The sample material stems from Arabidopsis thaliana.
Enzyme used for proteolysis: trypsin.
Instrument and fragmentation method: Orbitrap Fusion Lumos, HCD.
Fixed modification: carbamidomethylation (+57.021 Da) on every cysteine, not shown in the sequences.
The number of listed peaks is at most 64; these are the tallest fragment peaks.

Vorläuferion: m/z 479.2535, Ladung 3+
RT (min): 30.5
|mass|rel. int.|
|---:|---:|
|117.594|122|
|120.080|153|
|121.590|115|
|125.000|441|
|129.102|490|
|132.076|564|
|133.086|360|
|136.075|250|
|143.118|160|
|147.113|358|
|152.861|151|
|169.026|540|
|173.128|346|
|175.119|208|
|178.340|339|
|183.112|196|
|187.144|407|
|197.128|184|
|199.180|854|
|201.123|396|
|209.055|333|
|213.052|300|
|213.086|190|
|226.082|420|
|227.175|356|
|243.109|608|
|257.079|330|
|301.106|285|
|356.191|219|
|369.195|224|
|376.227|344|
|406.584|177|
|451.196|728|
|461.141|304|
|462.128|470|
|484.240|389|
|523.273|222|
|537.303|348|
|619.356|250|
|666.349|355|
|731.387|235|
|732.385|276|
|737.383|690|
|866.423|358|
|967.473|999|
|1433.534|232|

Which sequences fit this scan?
  NQIITEAEDFKK (confidence 99%)

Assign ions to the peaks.
y(1) = 147.113; y(4) = 537.303; y(5) = 666.349; y(6) = 737.383; y(6) 2+ = 369.195; y(7) = 866.423; y(8) = 967.473; y(8) 2+ = 484.240; b(2) = 243.109; b(3) = 356.191; y(1)-H2O = 129.102; b(2)-NH3 = 226.082; imm(F) = 120.080